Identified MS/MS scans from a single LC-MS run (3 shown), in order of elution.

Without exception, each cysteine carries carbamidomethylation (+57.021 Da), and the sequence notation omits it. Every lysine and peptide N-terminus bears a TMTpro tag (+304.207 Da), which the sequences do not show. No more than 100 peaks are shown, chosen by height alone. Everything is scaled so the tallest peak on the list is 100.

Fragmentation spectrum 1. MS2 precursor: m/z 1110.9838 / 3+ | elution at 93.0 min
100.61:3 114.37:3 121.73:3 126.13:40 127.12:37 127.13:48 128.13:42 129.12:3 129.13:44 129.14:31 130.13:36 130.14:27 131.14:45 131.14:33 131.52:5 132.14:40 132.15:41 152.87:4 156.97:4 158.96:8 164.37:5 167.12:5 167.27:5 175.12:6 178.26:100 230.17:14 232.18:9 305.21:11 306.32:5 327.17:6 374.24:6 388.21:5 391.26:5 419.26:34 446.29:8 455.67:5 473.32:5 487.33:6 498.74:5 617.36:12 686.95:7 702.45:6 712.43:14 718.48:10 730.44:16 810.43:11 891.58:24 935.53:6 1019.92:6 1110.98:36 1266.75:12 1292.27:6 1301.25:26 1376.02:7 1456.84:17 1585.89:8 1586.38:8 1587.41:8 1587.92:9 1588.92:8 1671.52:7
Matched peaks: 127.13 (reporter), 131.14 (reporter), 129.13 (reporter), 128.13 (reporter), 132.15 (reporter), 126.13 (reporter), 132.14 (reporter), 127.12 (reporter), 1110.98 (precursor+++), 130.13 (reporter), 419.26 (b1+), 131.14 (reporter), 129.14 (reporter), 130.14 (reporter), 1301.25 (y17++), 891.58 (y5+), 1456.84 (y20++), 730.44 (b4+), 712.43 (b4-H2O+), 1266.75 (y8+), 617.36 (b3+), 305.21 (whole tag), 446.29 (y5++), 686.95 (b7++), 702.45 (a4+), 175.12 (y1+), 391.26 (a1+)
Call: NPTIPLKSELAYEIFDKGQVR (good, 90%)
Formula: C134[13C]21H251N31[15N]6O42
Explained intensity: 69%
Source protein: Myomesin 2 (Myom2, Q14BI5)

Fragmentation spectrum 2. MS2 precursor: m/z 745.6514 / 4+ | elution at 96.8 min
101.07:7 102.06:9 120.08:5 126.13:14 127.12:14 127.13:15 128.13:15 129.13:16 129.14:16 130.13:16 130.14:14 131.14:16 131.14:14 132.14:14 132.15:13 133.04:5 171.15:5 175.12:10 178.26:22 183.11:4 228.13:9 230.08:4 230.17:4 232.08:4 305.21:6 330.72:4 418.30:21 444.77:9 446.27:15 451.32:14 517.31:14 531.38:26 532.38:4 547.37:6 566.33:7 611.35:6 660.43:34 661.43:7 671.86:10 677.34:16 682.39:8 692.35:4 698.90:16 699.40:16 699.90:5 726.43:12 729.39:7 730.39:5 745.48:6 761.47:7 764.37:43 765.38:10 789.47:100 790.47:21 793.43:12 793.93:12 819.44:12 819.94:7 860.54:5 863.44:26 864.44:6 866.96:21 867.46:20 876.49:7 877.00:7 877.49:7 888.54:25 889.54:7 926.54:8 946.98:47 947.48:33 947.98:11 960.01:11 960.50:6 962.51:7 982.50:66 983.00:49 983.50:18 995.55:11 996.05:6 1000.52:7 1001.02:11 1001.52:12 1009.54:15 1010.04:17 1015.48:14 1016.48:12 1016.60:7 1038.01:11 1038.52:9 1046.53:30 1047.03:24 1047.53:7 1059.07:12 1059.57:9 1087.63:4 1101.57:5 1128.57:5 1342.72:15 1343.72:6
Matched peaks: 789.47 (b4+), 982.50 (y18++), 983.00 (y18++ iso1), 946.98 (y17++), 764.37 (y7+), 660.43 (b3+), 947.48 (y17++ iso1), 1046.53 (y19++), 863.44 (y8+), 531.38 (b2+), 888.54 (b5+), 1047.03 (y19++ iso1), 866.96 (y16++), 790.47 (b4+ iso1), 418.30 (b1+), 867.46 (y16++ iso1), 983.50 (y18++ iso2), 1010.04 (b15++ iso1), 129.13 (reporter), 677.34 (y6+), 129.14 (reporter), 131.14 (reporter), 130.13 (reporter), 128.13 (reporter), 1342.72 (y13+), 127.13 (reporter), 446.27 (y4+), 1009.54 (b15++), 131.14 (reporter), 517.31 (y5+), 132.14 (reporter), 126.13 (reporter), 127.12 (reporter), 130.14 (reporter), 132.15 (reporter), 793.93 (y15++ iso1), 1059.07 (b16++), 1001.52 (b15-NH3++ iso1), 793.43 (y15++), 819.44 (b11++), 947.98 (y17++ iso2), 1038.01 (y19-NH3++), 960.01 (b14++), 1001.02 (b15-NH3++), 175.12 (y1+), 671.86 (y13++), 765.38 (y7+ iso1), 102.06 (Imm-E), 228.13 (int VQ), 1059.57 (b16++ iso1), 1038.52 (y19-NH3++ iso1), 962.51 (y9+), 761.47 (a4+), 661.43 (b3+ iso1), 889.54 (b5+ iso1), 1016.60 (b6+), 1047.53 (y19++ iso2), 819.94 (b11++ iso1), 101.07 (Imm-Q), 1343.72 (y13+ iso1), 305.21 (whole tag), 960.50 (b14++ iso1), 864.44 (y8+ iso1), 120.08 (Imm-F), 133.04 (Imm-C(cam)), 860.54 (a5+), 532.38 (b2+ iso1), 1087.63 (b7+), 232.08 (int AC)
Call: LLEEVQACFSRPPSVVVSCAGITR (firm, 99%)
Formula: C123[13C]7H216N34[15N]2O39S2
Explained intensity: 82%
Source protein: (3R)-3-hydroxyacyl-CoA dehydrogenase (Hsd17b8, P50171)

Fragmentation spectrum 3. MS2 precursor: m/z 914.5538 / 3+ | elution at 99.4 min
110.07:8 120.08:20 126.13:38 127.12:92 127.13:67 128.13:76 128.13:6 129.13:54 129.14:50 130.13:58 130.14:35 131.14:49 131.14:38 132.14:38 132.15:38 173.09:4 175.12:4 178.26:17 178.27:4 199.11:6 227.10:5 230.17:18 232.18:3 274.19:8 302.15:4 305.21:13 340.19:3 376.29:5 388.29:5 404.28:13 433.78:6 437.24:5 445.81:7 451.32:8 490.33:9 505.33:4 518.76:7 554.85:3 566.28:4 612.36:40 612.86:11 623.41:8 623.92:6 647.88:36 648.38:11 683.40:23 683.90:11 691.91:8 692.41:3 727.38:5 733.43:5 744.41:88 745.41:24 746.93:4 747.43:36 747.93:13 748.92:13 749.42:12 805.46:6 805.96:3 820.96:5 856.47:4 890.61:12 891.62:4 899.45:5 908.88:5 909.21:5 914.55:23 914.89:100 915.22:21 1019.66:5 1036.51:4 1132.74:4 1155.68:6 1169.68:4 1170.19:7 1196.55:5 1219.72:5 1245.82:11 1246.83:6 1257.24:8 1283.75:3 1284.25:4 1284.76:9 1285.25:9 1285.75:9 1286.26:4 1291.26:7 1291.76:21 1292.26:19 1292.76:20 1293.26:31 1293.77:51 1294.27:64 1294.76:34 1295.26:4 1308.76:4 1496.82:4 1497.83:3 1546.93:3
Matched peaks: 127.12 (reporter), 128.13 (reporter), 127.13 (reporter), 130.13 (reporter), 129.13 (reporter), 129.14 (reporter), 131.14 (reporter), 131.14 (reporter), 132.14 (reporter), 132.15 (reporter), 126.13 (reporter), 130.14 (reporter), 914.55 (precursor+++), 404.28 (b1+), 305.21 (whole tag), 748.92 (b7++), 749.42 (b7++ iso1), 890.61 (y5+), 1245.82 (y8+), 623.41 (y8++), 451.32 (y1+), 1170.19 (y14++ iso1), 445.81 (y5++), 623.92 (y8++ iso1), 1246.83 (y8+ iso1), 805.46 (b8++), 128.13 (reporter), 376.29 (a1+), 908.88 (precursor-NH3+++), 1019.66 (y6+), 1169.68 (y14++), 1496.82 (b7+), 891.62 (y5+ iso1), 1132.74 (y7+), 505.33 (b2+), 805.96 (b8++ iso1), 1497.83 (b7+ iso1), 1546.93 (y10+)
Call: VTKEEWDIIEGLIRK (firm, 99%)
Formula: C107[13C]21H212N24[15N]6O34
Explained intensity: 48%
Source protein: 2,4-dienoyl-CoA reductase [(3E)-enoyl-CoA-producing], mitochondrial (Decr1, Q9CQ62)

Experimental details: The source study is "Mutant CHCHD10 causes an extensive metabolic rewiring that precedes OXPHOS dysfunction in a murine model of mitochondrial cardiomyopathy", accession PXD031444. The specimen is from Mus musculus. Experimental condition: material: heart. The proteins were cleaved with trypsin. The instrument was Orbitrap Fusion Lumos, and the fragmentation method was HCD.